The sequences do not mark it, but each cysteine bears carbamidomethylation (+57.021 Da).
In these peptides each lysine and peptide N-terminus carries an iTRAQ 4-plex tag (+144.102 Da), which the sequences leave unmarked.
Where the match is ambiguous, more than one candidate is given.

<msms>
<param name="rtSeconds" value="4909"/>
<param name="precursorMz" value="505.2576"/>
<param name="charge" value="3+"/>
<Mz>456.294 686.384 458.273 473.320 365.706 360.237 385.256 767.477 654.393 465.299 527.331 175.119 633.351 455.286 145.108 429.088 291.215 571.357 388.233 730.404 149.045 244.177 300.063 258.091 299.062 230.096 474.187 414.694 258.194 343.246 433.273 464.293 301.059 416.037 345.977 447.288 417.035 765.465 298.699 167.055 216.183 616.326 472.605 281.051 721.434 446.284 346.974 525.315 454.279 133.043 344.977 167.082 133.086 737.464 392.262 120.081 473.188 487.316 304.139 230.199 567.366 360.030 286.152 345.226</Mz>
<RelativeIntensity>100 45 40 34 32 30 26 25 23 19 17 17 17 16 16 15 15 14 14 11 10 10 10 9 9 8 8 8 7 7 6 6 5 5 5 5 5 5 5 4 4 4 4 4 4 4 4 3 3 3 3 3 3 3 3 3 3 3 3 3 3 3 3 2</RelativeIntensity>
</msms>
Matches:
1) VVDLDPCLS[Phospho]K [0.99]
Formula: C57[13C]6H109N14[15N]2O22PS
Protein match: Protocadherin Fat 1 (FAT1, Q14517)
Protein positions: 4336-4345
Residues whose order the peaks leave open: P6-C7, L8-S9
What each peak is:
y1 291.215
y3++ 286.152
y5++ 414.694
b1 244.177
b2 343.246
b3 458.273
b4 571.357
b5 686.384
y2-H3PO4 360.237
y3-H3PO4 473.320
y4-H3PO4 633.351
y5-H3PO4 730.404
y5-H3PO4++ 365.706
a1 216.183
immonium C(cam) 133.043
tag ion 145.108

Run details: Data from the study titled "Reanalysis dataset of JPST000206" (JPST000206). The sample under study is from Homo sapiens. Quantitative phosphoproteomics comparing a metastatic clone of the colorectal cancer cell line HCT116 with its non-metastatic parent clone. Conditions of this sample: strain: HCT116; material: cells; extract: IMAC phosphopeptide enrichment; itraq mix: metastatic clone (116, 117) and non-metastatic parent clone (114, 115). The peptides result from digestion with trypsin. Mass spectrometer used: LTQ Orbitrap Velos.